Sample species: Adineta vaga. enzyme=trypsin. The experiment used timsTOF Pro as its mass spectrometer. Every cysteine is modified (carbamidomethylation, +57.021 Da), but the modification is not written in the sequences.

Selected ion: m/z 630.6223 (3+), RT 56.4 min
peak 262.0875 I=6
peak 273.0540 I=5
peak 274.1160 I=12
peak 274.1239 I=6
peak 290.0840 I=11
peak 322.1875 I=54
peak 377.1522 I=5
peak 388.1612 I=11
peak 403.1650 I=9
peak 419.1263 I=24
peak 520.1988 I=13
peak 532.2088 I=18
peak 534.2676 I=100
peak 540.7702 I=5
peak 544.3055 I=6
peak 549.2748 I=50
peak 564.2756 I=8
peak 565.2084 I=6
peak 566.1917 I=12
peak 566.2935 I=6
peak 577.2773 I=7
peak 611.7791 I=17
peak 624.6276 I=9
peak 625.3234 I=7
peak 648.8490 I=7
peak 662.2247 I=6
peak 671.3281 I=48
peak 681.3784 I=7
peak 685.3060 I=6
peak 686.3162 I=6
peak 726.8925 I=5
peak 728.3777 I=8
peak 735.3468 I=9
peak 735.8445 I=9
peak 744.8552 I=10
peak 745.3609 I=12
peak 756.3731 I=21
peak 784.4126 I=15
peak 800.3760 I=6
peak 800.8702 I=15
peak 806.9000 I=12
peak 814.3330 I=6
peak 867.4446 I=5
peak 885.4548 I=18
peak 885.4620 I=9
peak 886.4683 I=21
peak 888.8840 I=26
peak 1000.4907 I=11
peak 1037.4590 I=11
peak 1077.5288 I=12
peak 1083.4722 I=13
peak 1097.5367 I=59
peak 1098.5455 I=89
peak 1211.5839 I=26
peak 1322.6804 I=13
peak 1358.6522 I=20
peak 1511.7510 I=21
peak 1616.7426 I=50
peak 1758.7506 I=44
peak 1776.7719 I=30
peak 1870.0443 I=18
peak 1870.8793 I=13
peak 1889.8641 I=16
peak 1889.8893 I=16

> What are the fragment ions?
322.1875,y2 +FR
534.2676,y4 +PD
671.3281,y5 +H
784.4126,y6 +I
885.4548,y7 +T
1000.4907,y8 +D
1097.5367,y9 +P
549.2748,y9^2+
1211.5839,y10 +N
1358.6522,y11 +F
1616.7426,y13 +EE
1776.7719,y14 +C
888.8840,y14^2+
274.1239,b2 +IC
403.1650,b3 +E
532.2088,b4 +E
867.4446,y7-H2O
735.3468,y12-H2O^2+
735.8445,y12-NH3^2+
1758.7506,y14-H2O
624.6276,p-H2O^3+
1889.8641,p
262.0875,CE-CO internal
290.0840,CE internal
419.1263,CEE internal
564.2756,PDTIH internal
566.1917,CEEF internal

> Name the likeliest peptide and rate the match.
ICEEFNPDTIHPDFR - confident, 99%

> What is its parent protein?
Dynein axonemal heavy chain 7 (EDS130_LOCUS5955, A0A813U8H9, Adineta ricciae), residues 3512 to 3526; number of other genes with the same peptide: 11.